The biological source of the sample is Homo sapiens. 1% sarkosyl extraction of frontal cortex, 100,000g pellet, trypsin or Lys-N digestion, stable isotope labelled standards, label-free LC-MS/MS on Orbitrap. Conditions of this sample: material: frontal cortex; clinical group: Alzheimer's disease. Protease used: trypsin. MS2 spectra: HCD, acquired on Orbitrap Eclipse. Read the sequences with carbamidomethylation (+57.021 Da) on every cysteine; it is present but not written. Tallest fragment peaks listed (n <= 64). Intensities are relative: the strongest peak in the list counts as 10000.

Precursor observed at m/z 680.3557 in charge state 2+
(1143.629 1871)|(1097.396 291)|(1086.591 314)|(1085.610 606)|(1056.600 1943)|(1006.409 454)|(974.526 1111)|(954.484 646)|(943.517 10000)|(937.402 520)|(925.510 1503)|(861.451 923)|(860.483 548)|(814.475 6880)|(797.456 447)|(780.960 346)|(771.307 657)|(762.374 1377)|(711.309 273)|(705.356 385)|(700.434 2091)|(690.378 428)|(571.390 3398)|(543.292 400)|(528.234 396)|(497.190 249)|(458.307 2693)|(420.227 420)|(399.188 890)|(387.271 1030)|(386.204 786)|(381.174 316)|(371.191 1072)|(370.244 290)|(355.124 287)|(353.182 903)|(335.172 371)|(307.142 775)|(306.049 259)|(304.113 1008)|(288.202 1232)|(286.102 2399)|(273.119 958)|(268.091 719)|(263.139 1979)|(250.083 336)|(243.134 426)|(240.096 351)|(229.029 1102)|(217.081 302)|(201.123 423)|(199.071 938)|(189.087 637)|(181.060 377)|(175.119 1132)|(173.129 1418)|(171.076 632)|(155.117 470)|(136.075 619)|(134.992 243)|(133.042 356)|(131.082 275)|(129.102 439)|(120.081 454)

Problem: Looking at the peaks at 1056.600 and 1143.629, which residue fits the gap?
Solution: It works out to 87.029, which fits serine (S) (residue mass 87.032).

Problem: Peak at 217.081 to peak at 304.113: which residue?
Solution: Gap of 87.032 observed, consistent with residue mass 87.032 for serine (S).

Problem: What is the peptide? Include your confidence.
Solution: ESSIENEIAVLR
How sure: 99%

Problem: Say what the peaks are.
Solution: {"int(SI-CO)": 173.13, "y1": 175.12, "a2": 189.09, "b2-H2O": 199.07, "int(SI)": 201.12, "b2": 217.08, "int(IE)": 243.13, "b3-H2O": 286.10, "y2": 288.20, "b3": 304.11, "y3-NH3": 370.24, "y3": 387.27, "b4-H2O": 399.19, "y4": 458.31, "y5": 571.39, "y6": 700.43, "b7-H2O": 771.31, "y7-NH3": 797.46, "y7": 814.48, "y8-H2O": 925.51, "y8": 943.52, "y9": 1056.60, "y10": 1143.63}

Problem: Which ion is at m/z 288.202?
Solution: mz=288.202; ion=y2; description=the last 2 residues (LR), charge 1+

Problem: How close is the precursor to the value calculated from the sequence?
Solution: Calculation gives m/z 680.3594, hence an error of -5.4 ppm.

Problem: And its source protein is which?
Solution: Calcium/calmodulin-dependent protein kinase type 1D (CAMK1D, Q8IU85), residues 63 to 74.

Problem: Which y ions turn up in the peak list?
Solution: y1, y2, y3, y4, y5, y6, y7, y8, y9 and y10.